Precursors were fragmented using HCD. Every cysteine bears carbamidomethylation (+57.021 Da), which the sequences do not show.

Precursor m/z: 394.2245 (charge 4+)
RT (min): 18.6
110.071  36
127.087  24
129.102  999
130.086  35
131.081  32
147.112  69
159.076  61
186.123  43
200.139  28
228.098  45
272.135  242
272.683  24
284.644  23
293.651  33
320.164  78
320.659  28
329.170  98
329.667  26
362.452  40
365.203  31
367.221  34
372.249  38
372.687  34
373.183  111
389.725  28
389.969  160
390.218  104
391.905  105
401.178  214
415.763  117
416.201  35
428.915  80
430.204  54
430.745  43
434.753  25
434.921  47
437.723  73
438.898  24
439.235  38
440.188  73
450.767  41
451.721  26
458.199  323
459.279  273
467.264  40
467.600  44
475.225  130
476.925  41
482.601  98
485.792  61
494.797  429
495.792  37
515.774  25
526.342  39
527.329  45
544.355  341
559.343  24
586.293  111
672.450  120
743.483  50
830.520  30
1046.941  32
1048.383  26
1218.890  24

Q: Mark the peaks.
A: 147.11 (y1 +K); 544.36 (y4 +QRL); 272.68 (y4++); 672.45 (y5 +K); 743.48 (y6 +A); 372.25 (y6++); 830.52 (y7 +S); 415.76 (y7++); 459.28 (y8++ +S); 494.80 (y9++ +A); 391.91 (y11+++ +GK); 434.92 (y12+++ +E); 272.14 (b2 +RD); 401.18 (b3 +E); 458.20 (b4 +G); 586.29 (b5 +K); 293.65 (b5++); 329.17 (b6++ +A); 372.69 (b7++ +S); 416.20 (b8++ +S); 451.72 (b9++ +A); 515.77 (b10++ +K); 438.90 (b12+++ +QR); 129.10 (y1-H2O); 130.09 (y1-NH3); 200.14 (y3-NH3++); 526.34 (y4-H2O); 527.33 (y4-NH3); 450.77 (y8-NH3++); 485.79 (y9-H2O++); 440.19 (b4-H2O); 284.64 (b5-H2O++); 320.16 (b6-H2O++); 320.66 (b6-NH3++); 373.18 (a3); 430.20 (a4); 389.73 (precursor-H2O++++); 389.97 (precursor-NH3++++); 131.08 (int AS-CO); 159.08 (int AS); 186.12 (int GK); 390.22 (precursor-NH3++++ isotope); 439.24 (b12+++ isotope)

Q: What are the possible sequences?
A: RDEGKASSAKQRLK, confident, 99%

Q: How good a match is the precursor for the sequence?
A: m/z calculated: 394.2247. Resulting error: -0.4 ppm.

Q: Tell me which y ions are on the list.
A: y1, y4, y5, y6, y7, y8, y9, y11 and y12.

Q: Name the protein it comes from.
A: Albumin (ALB, P02768), residues 210 to 223.